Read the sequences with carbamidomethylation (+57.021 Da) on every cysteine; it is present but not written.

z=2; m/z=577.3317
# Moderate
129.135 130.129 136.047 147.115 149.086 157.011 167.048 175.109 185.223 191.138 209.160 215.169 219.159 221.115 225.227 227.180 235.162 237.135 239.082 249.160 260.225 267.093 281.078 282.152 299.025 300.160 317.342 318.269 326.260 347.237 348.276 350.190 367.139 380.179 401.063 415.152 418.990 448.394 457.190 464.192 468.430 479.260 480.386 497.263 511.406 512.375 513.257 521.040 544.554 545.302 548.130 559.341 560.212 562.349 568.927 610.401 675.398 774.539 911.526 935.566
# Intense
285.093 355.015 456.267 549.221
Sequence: LEHVLSQSIK - secure, 99%
Modified residues: none
Monoisotopic mass: 1152.6503 Da
Error: -1.2 ppm
Explained intensity: 12%
Bonds covered: 4 of 9
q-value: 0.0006
From protein: Neurobeachin-like protein 1 (NBEAL1, Q6ZS30)
Taxon: Homo sapiens
Neutral mass: 1152.649 Da
Stretches of unproven order: L1-E2, H3-V4, L5-Q7, S8-I9
Assigned peaks:
147.115 y1
347.237 y3
456.267 y8(2+)
479.260 b4
545.302 y5-NH3
675.398 y6
911.526 y8

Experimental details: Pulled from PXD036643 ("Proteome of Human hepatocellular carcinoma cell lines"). The sample under study is from Homo sapiens. Cells lysed in T-PER with sonication, FASP trypsin digestion, high-pH reversed-phase tip fractionation into six fractions; nanoLC C18 80-min gradient on Orbitrap Fusion Lumos, DDA with HCD and ion-trap MS2. Conditions of this sample: run type: fraction series; strain: HCCLM3; material: cultured cells; health: hepatocellular carcinoma; medium: DMEM with 10% fetal bovine serum; extract: whole-cell lysate tryptic peptides, high-pH reversed-phase fractionated; fraction: 4. Digestion: trypsin. The experiment used HCD for fragmentation.